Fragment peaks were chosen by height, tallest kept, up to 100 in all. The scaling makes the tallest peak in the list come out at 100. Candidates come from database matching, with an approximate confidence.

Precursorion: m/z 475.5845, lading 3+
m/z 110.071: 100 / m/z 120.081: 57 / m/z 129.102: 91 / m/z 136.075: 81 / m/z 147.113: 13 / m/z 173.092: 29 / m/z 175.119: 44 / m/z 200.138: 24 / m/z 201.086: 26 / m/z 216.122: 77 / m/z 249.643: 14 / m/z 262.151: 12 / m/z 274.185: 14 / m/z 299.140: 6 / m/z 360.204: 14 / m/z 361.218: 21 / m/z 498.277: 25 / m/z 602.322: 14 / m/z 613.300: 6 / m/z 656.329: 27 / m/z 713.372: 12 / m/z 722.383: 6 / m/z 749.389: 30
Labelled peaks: {"immonium H": 110.071, "y(1)": 175.119, "y(11)(2+)": 656.329, "y(4)": 498.277, "y(3)": 361.218, "y(4)(2+)": 249.643, "b(6)": 713.372, "y(2)": 262.151, "y(5)": 613.300}
Possible peptides:
1. LADRAWVDHVSR [confident]
Mods: none
Share of listed intensity explained: 35%
Backbone bonds with an ion: 7 of 11
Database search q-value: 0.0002
From protein: Heptose kinase WapP (PP_0345, Q88QY9)
Position in protein: 129-140
Measured neutral mass: 1423.732 Da
Order taken from the database: A2-W6

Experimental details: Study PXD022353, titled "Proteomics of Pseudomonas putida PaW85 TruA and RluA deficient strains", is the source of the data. Biological source: Pseudomonas putida KT2440. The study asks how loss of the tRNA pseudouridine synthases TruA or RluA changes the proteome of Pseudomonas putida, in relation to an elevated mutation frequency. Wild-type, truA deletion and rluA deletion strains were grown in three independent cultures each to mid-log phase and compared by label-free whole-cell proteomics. Experimental condition: strain: PaW85 (KT2440 isogenic); material: whole cells; genotype: rluA deletion; medium: M9 glucose + casamino acids; time: mid-log phase. Protease used: trypsin. MS instrument: LTQ Orbitrap XL.